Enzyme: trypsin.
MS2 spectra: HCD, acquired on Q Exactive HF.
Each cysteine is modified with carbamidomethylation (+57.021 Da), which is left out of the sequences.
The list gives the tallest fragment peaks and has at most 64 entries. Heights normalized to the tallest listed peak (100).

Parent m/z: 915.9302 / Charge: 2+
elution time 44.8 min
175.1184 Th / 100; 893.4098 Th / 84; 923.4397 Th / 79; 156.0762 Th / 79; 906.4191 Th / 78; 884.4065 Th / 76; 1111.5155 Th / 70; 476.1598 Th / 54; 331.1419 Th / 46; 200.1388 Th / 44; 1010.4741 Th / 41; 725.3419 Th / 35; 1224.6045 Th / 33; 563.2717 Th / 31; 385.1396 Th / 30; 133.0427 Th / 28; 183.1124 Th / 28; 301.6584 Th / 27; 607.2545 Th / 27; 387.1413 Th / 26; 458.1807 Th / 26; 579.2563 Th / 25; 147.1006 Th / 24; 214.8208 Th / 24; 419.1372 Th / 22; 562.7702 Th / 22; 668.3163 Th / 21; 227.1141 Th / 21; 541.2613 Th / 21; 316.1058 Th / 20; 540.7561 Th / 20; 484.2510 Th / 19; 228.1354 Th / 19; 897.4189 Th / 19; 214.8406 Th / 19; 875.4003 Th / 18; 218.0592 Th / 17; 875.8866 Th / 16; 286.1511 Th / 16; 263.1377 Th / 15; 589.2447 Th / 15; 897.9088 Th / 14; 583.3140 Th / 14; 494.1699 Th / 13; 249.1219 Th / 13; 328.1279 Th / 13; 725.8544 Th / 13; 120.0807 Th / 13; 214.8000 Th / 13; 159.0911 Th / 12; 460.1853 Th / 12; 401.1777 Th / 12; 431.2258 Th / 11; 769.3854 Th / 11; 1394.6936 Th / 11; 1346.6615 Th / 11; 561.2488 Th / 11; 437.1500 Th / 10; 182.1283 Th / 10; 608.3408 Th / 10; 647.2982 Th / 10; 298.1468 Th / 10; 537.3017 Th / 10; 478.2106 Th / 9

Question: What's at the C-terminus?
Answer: Histidine (H).

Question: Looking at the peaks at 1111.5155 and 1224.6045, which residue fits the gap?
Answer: That is a gap of 113.0890, so it matches leucine or isoleucine (L/I) (residue mass 113.0841).

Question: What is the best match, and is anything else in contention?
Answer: EFCGLITSPTGPLAACH
Confidence: almost certain

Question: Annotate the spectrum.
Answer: imm. F (120.0807), imm. C(cam) (133.0427), y1 (156.0762), a2 (249.1219), y2 (316.1058), int. CGL (331.1419), y3 (387.1413), b3-H2O (419.1372), b3 (437.1500), y4 (458.1807), b4-H2O (476.1598), int. FCGL (478.2106), b4 (494.1699), int. PTGPLA (537.3017), a5 (579.2563), b5-H2O (589.2447), b5 (607.2545), y6 (668.3163), y7 (725.3419), y9 (923.4397), y10 (1010.4741), y11 (1111.5155), y12 (1224.6045), y14 (1394.6936)

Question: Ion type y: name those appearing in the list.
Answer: y1, y2, y3, y4, y6, y7, y9, y10, y11, y12 and y14.

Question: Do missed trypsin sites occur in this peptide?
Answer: Zero missed sites.